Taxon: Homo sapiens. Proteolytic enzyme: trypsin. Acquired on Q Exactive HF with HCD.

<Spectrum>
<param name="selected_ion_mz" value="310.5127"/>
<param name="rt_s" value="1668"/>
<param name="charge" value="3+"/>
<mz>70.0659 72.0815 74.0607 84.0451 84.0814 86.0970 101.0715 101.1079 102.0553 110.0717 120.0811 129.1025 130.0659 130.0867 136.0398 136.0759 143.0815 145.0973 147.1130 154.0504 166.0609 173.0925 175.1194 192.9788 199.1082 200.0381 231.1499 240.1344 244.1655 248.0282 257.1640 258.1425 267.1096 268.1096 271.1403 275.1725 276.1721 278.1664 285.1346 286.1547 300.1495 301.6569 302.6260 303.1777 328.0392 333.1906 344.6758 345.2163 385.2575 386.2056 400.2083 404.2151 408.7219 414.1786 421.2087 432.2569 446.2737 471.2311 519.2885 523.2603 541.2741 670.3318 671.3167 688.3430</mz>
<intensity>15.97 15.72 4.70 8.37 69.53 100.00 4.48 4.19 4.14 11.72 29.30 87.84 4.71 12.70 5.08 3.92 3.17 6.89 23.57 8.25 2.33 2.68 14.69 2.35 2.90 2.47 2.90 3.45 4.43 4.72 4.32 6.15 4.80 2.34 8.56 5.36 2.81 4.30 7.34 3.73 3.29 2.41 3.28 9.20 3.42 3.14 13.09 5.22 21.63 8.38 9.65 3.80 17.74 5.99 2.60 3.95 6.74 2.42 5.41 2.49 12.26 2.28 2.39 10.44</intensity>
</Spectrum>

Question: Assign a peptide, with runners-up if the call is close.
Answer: LKFHEQK
Reliability: 99%

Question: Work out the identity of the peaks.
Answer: {"imm. L/I": 86.0970, "y1-H2O": 129.1025, "imm. K-NH3": 84.0814, "imm. F": 120.0811, "y1": 147.1130, "y6 2+": 408.7219, "y5 2+": 344.6758, "y1-NH3": 130.0867, "y4": 541.2741, "imm. H": 110.0717, "y5": 688.3430, "y6-NH3 2+": 400.2083, "y4 2+": 271.1403, "y3-H2O": 386.2056, "imm. E-H2O": 84.0451, "FH internal": 285.1346, "y2-NH3": 258.1425, "FHE internal": 414.1786, "y2": 275.1725, "HE internal": 267.1096, "y1 2+": 74.0607, "imm. Q": 101.0715, "imm. K": 101.1079, "imm. E": 102.0553, "y3": 404.2151, "KF internal": 276.1721, "y4-H2O": 523.2603, "y5-NH3": 671.3167, "y5-H2O": 670.3318}

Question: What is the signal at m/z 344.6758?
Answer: m/z 344.6758 is identified as y5 2+, representing the last 5 residues (FHEQK), charge 2+.